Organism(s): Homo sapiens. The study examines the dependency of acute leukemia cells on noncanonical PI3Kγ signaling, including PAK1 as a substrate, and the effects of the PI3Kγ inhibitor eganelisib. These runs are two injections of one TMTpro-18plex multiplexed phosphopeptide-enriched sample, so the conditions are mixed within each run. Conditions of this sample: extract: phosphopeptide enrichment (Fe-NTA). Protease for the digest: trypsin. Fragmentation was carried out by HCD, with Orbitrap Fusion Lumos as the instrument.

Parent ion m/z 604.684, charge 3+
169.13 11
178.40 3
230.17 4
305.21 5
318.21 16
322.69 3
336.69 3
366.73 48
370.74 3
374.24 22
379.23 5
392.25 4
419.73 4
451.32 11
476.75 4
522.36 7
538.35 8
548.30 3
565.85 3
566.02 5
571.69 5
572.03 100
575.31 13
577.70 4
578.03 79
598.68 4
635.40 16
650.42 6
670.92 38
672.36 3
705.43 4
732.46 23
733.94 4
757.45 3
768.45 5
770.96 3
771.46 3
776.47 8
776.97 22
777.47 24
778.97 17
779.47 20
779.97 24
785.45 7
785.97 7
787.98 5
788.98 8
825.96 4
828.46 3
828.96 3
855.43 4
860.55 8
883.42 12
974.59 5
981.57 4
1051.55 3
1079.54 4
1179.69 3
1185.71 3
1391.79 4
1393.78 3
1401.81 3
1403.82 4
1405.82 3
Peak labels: [(451.32, "y1"), (522.36, "y2"), (650.42, "y3"), (860.55, "y5"), (974.59, "y6"), (565.85, "y7^2"), (670.92, "y9^2"), (419.73, "b4^2"), (476.75, "b5^2"), (370.74, "b4-H3PO4^2"), (672.36, "b9-H2O^2"), (572.03, "p-H3PO4^3"), (598.68, "p-H2O^3"), (305.21, "tag ion")]
Proposed peptide: (+304.21)-S(+79.97)PLRNPLQAK(+304.21)
Confidence: 99%
Molecular formula: C65[13C]14H137N18[15N]4O23P
Monoisotopic mass: 1811.0316 Da
Matched intensity: 29%
Bonds covered: 7 of 9
Precursor neutral mass: 1811.030 Da
Order not shown by the fragments: P2-L3, P6-L7